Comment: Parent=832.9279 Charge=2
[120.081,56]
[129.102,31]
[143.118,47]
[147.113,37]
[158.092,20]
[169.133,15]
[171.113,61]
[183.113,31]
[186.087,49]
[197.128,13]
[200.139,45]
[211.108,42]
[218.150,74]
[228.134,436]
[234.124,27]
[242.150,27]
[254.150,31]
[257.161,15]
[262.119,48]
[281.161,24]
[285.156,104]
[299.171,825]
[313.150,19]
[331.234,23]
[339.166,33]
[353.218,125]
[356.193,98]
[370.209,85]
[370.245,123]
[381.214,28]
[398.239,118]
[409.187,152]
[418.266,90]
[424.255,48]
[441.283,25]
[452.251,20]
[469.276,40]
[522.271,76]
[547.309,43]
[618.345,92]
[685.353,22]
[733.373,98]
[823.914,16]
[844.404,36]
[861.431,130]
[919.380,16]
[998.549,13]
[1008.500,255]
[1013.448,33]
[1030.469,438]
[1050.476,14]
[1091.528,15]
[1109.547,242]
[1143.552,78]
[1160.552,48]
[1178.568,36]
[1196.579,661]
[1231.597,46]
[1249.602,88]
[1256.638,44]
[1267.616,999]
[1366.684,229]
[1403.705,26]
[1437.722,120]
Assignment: LNAVASTFQDAESIAK (prob. 99%)
Molecular formula: C72H117N19O26; Monoisotopic mass: 1663.8417 Da; Share of listed intensity explained: 78%; Bonds covered: 14 of 15; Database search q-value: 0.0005; Precursor neutral mass: 1663.841 Da; Order taken from the database: L1-N2
Fragment annotation:
120.081,immonium F
129.102,y1-H2O
143.118,internal AV-CO
147.113,y1
158.092,internal NA-CO
171.113,internal AV
186.087,internal NA
200.139,a2
211.108,b2-NH3
218.150,y2
228.134,b2
242.150,internal AVA
281.161,b3-H2O
285.156,internal NAV
299.171,b3
331.234,y3
356.193,internal NAVA
370.245,a4
381.214,b4-NH3
398.239,b4
418.266,y4
441.283,a5
452.251,b5-NH3
469.276,b5
547.309,y5
618.345,y6
733.373,y7
844.404,y8-NH3
861.431,y8
1008.500,y9
1091.528,y10-H2O
1109.547,y10
1178.568,y11-H2O
1196.579,y11
1249.602,y12-H2O
1267.616,y12
1366.684,y13
1437.722,y14

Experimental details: Derived from Nicotiana benthamiana. Conditions of this sample: material: leaf nuclear fractions and isolated Cajal bodies; extract: fluorescence-activated sorted nuclei and particles, crosslink reversed; method: label-free, Orbitrap Exploris 480, top20 HCD; pooled peak list. enzyme=trypsin. Fragments with a clear isotope pattern were recalculated as singly charged ions.